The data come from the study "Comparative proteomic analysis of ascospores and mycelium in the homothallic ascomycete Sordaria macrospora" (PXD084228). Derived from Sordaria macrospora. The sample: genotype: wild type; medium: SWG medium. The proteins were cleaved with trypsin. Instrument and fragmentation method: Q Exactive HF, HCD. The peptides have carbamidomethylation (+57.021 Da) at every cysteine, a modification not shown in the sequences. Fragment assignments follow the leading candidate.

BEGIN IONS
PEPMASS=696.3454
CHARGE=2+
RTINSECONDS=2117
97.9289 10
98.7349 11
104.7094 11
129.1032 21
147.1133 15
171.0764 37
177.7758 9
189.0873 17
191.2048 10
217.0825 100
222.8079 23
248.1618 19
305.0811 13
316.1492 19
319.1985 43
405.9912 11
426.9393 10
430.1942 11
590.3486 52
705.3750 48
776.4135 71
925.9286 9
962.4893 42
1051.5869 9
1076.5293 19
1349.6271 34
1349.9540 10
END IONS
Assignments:
147.1133	y(1) +K
248.1618	y(2) +T
319.1985	y(3) +A
590.3486	y(6) +GTI
705.3750	y(7) +D
776.4135	y(8) +A
962.4893	y(9) +W
1076.5293	y(10) +N
217.0825	b(2) +TD
316.1492	b(3) +V
430.1942	b(4) +N
129.1032	y(1)-18
189.0873	a(2)
Peptide call: TDVNWADGTIATK
Chance of being right: 99%
Molecular formula: C60H94N16O22
Calculated mass: 1390.6729 Da
Error: +2.4 ppm
From protein: MoaB/Mog domain-containing protein (SMACR_05676, A0A8S8ZGB4)
Position in protein: 101-113
Observed mass: 1390.676 Da
Order taken from the database: T1-D2, G8-I10